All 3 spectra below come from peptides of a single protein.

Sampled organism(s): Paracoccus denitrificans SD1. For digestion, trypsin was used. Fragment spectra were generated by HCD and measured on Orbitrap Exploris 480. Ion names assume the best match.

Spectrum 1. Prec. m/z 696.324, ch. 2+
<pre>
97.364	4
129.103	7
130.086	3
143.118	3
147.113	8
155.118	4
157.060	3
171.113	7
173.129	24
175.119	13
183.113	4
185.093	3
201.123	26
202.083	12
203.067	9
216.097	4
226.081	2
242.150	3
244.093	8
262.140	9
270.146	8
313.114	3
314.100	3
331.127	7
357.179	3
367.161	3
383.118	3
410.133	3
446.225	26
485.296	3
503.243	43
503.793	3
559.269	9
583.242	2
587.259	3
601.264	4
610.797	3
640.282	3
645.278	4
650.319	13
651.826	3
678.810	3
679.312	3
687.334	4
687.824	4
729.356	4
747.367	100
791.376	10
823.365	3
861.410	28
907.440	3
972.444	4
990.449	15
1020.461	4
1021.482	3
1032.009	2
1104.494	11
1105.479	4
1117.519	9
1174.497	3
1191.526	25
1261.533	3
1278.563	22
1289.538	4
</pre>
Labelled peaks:
| m/z | ion |
|---|---|
| 129.103 | y1-H2O |
| 130.086 | y1-NH3 |
| 147.113 | y1 |
| 173.129 | a2 |
| 183.113 | b2-H2O |
| 185.093 | internal-PS |
| 201.123 | b2 |
| 202.083 | internal-SN |
| 203.067 | internal-SD |
| 216.097 | internal-NE-CO |
| 226.081 | internal-NE-H2O |
| 244.093 | internal-NE |
| 262.140 | y2 |
| 270.146 | b3-H2O |
| 313.114 | internal-SNE-H2O |
| 331.127 | internal-SNE |
| 446.225 | y4 |
| 503.243 | y5 |
| 587.259 | y11-H2O^2 |
| 601.264 | internal-PFGPSD |
| 645.278 | b6 |
| 650.319 | y6 |
| 729.356 | y7-H2O |
| 747.367 | y7 |
| 861.410 | y8 |
| 972.444 | y9-H2O |
| 990.449 | y9 |
| 1104.494 | y10 |
| 1174.497 | y11-NH3 |
| 1191.526 | y11 |
| 1261.533 | y12-NH3 |
| 1278.563 | y12 |
Sequences that fit:
1. LSSNENPFGPSDK 99%

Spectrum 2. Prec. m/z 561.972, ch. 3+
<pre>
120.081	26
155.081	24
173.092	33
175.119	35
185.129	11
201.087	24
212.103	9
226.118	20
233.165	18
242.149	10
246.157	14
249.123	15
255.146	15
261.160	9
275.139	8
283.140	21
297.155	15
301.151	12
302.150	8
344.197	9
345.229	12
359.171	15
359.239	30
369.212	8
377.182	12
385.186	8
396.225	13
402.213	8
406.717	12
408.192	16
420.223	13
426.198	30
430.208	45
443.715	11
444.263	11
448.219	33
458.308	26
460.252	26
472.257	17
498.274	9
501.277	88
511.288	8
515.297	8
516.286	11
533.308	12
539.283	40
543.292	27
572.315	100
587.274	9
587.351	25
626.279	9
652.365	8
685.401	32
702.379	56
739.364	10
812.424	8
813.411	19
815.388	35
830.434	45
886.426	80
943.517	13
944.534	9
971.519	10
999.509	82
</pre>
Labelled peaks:
| m/z | ion |
|---|---|
| 175.119 | y1 |
| 242.149 | internal-IAG |
| 255.146 | y2-NH3 |
| 301.151 | internal-AGAT |
| 408.192 | b7^2 |
| 443.715 | b8^2 |
| 472.257 | b4 |
| 501.277 | y5 |
| 572.315 | y6 |
| 587.274 | b5 |
| 685.401 | y7 |
| 815.388 | b7 |
| 886.426 | b8 |
| 971.519 | a9 |
| 999.509 | b9 |
Sequences that fit:
1. DRVTDIDALIAGATPR 99%

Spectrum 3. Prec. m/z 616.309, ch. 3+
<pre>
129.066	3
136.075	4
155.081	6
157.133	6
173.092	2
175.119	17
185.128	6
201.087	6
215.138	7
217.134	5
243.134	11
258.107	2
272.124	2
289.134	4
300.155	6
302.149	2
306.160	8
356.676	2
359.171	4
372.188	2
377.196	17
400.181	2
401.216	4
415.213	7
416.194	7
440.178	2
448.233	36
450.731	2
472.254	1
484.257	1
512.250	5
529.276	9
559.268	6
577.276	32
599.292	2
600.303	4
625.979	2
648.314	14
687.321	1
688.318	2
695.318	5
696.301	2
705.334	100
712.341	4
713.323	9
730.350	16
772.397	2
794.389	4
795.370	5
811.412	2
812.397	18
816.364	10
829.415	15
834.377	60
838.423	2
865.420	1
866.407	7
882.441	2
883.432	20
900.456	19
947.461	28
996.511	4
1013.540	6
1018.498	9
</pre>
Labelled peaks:
| m/z | ion |
|---|---|
| 129.066 | internal-GA |
| 155.081 | b2 |
| 157.133 | internal-AL-CO |
| 173.092 | internal-AE-CO |
| 175.119 | y1 |
| 185.128 | internal-AL |
| 201.087 | internal-AE |
| 215.138 | internal-LE-CO |
| 243.134 | internal-LE |
| 258.107 | internal-EGA |
| 272.124 | internal-AEA |
| 289.134 | y2-NH3 |
| 300.155 | internal-LEG |
| 302.149 | b3 |
| 306.160 | y2 |
| 359.171 | internal-PFN |
| 372.188 | internal-SNVA |
| 377.196 | y3 |
| 416.194 | b4 |
| 448.233 | y4 |
| 472.254 | internal-PFNL |
| 512.250 | b5-NH3 |
| 529.276 | b5 |
| 559.268 | y5-H2O |
| 577.276 | y5 |
| 648.314 | y6 |
| 687.321 | y7-H2O |
| 705.334 | y7 |
| 712.341 | b7-H2O |
| 713.323 | b7-NH3 |
| 730.350 | b7 |
| 811.412 | b8-H2O |
| 812.397 | b8-NH3 |
| 816.364 | y8-H2O |
| 829.415 | b8 |
| 834.377 | y8 |
| 882.441 | b9-H2O |
| 883.432 | b9-NH3 |
| 900.456 | b9 |
| 947.461 | y9 |
| 996.511 | b10-NH3 |
| 1013.540 | b10 |
| 1018.498 | y10 |
Sequences that fit:
1. GPFNLSNVALEGAEAAMR 99%

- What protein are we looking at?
  Histidinol-phosphate aminotransferase (hisC, Q51687).

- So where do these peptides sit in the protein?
  LSSNENPFGPSDK (36-48), DRVTDIDALIAGATPR (138-153), GPFNLSNVALEGAEAAMR (248-265).

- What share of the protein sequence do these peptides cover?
  13% coverage, from 47 of 367 residues.